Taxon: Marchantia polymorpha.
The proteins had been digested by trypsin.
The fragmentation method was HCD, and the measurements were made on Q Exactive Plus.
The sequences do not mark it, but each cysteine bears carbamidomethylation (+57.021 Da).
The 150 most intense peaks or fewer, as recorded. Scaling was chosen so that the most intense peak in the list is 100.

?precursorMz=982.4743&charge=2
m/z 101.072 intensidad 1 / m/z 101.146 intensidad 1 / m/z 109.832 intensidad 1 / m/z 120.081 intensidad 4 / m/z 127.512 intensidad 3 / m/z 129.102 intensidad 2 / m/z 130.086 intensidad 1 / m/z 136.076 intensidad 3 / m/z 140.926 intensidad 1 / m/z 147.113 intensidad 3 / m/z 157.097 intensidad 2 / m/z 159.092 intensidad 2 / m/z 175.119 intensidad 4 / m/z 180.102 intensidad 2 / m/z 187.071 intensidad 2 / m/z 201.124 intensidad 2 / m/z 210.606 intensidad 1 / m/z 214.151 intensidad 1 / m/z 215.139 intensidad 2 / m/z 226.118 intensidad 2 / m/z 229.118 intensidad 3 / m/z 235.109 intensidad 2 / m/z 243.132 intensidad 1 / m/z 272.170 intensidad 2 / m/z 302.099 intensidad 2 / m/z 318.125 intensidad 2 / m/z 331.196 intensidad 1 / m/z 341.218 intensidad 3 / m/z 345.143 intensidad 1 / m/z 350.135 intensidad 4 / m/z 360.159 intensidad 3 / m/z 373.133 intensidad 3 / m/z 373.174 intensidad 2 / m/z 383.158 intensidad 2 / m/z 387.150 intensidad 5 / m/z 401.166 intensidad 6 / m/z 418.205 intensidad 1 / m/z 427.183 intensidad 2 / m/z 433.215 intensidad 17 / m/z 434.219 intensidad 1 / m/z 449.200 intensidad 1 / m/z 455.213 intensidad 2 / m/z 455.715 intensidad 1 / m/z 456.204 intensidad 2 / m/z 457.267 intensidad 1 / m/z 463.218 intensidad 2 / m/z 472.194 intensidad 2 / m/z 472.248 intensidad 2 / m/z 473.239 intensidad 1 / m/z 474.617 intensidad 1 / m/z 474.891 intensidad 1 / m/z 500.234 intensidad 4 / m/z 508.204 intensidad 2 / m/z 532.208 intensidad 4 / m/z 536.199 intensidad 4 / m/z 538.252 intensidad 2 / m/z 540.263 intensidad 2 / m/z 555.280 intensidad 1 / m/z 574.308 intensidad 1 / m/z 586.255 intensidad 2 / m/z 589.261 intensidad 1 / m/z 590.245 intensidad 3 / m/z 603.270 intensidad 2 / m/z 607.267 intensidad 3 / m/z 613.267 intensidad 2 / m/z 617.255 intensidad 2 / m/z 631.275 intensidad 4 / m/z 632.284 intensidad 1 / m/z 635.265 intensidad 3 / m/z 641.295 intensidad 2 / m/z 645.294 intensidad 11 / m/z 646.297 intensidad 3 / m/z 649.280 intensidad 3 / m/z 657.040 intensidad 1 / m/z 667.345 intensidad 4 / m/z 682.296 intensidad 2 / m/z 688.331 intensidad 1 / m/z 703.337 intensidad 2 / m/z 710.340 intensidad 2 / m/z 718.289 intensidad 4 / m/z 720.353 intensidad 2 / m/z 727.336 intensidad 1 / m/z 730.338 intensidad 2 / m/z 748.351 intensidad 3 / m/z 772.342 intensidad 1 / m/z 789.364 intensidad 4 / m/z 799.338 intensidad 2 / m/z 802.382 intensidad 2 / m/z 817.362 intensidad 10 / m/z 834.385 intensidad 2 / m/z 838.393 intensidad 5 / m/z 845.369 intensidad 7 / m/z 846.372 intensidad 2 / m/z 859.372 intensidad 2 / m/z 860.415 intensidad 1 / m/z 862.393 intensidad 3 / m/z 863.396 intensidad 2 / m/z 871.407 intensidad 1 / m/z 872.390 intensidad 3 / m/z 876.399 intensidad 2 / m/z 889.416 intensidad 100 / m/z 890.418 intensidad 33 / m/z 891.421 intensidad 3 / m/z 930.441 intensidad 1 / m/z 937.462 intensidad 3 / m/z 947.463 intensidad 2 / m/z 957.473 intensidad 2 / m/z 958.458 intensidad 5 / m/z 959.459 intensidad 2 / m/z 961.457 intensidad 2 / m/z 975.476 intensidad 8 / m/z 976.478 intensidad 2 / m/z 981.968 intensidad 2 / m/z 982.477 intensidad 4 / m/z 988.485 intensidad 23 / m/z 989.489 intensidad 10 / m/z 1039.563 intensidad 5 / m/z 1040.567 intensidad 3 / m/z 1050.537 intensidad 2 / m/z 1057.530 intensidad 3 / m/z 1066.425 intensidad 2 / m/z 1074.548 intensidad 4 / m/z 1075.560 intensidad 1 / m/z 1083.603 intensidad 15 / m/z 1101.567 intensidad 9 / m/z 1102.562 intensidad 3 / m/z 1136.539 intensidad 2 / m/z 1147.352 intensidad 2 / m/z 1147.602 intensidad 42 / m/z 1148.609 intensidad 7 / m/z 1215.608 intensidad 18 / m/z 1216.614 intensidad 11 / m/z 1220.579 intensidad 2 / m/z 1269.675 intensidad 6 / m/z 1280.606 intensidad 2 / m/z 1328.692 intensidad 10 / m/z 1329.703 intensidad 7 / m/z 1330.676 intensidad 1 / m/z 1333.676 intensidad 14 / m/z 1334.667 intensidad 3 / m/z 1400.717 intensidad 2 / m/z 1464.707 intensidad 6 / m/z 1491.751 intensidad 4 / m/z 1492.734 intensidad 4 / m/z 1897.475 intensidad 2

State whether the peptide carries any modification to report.
Yes, as follows: oxidation on M13.

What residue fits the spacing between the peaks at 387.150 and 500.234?
Gap: 113.084 | Match: leucine or isoleucine (L/I) | Residue mass: 113.084

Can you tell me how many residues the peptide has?
17 residues in total.

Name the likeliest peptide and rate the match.
VGDDLMWPLVQEM[Oxidation]STVK (confidence 0.98)

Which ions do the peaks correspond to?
{"147.11": "y1", "710.34": "y6", "838.39": "y7", "937.46": "y8", "1050.54": "y9", "1147.60": "y10", "574.31": "y10^2", "1333.68": "y11", "667.35": "y11^2", "1464.71": "y12", "157.10": "b2", "387.15": "b4", "500.23": "b5", "631.28": "b6", "817.36": "b7", "130.09": "y1-NH3", "1083.60": "y10-CH4SO", "1269.68": "y11-CH4SO", "1400.72": "y12-CH4SO", "613.27": "b6-H2O", "799.34": "b7-H2O", "129.10": "a2", "789.36": "a7", "982.48": "precursor^2", "341.22": "internal LVQ", "360.16": "internal DLM", "101.07": "immonium Q", "159.09": "immonium W", "632.28": "b6 13C", "1148.61": "y10 13C"}
Apparently also in the isolation window: VGEDAYLNLVPFPDGSNR [z=2] - y1 175.12, b4 401.17, y4 433.22, b6 635.27, y6 645.29, b7 748.35, b8 862.39, y8 889.42, b9 975.48, y9 988.49, b10 1074.55, y10 1101.57, y11 1215.61, y12 1328.69, y13 1491.75